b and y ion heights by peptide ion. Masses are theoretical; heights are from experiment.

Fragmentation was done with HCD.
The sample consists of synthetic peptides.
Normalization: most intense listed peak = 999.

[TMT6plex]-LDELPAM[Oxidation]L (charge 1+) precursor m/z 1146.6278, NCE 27
279.137 20 y2
343.254 50 b1
447.227 130 y4
458.281 150 b2
560.311 30 y5
587.324 300 b3
700.408 999 b4
797.461 40 b5
868.498 110 b6
1015.533 90 b7

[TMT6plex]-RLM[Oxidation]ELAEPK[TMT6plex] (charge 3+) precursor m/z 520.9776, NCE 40
193.639 60 b1++
237.168 240 y2++
250.181 10 b2++
376.276 330 y1
386.271 40 b1
388.220 70 b4++
444.762 40 b5++
473.328 999 y2
480.281 20 b6++
544.802 30 b7++
602.371 70 y3
673.408 120 y4
775.433 10 b4
786.492 40 y5
915.535 10 y6
1088.597 20 b7

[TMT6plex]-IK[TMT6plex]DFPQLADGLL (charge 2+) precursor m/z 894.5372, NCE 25
343.254 20 b1
488.271 10 y5
594.363 70 b6++
601.356 20 y6
650.905 180 b7++
686.424 290 b8++
700.512 20 b2
743.937 759 b9++
772.448 500 b10++
815.539 270 b3
826.467 50 y8
828.990 999 b11++
962.608 70 b4
973.535 120 y9
1187.719 30 b6
1300.803 30 b7
1371.840 20 b8

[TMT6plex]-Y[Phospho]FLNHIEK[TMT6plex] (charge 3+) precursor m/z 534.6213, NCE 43
376.276 410 y1
378.234 70 y4++
473.200 300 b1
492.731 100 b5++
505.318 999 y2
618.402 390 y3
620.268 280 b2
733.352 200 b3
755.461 40 y4
847.395 450 b4
984.454 20 b5

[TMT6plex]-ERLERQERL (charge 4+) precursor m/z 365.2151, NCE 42
132.102 80 y1
258.161 999 b2++
288.203 310 y2
305.185 30 b5+++
314.703 70 b3++
347.872 40 b6+++
351.206 70 y5++
359.213 200 b1
379.224 220 b4++
390.886 110 b7+++
415.728 589 y6++
417.246 220 y3
457.274 90 b5++
472.270 140 y7++
545.304 220 y4
585.825 60 b7++
757.441 50 b4

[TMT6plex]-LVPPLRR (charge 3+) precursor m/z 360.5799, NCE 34
166.114 20 y2++
175.119 689 y1
222.656 10 y3++
271.182 140 y4++
319.708 909 y5++
331.220 40 y2
343.254 909 b1
369.243 210 y6++
442.323 999 b2
444.304 60 y3
453.310 60 b6++
541.357 150 y4
638.410 130 y5
737.478 10 y6
749.512 10 b5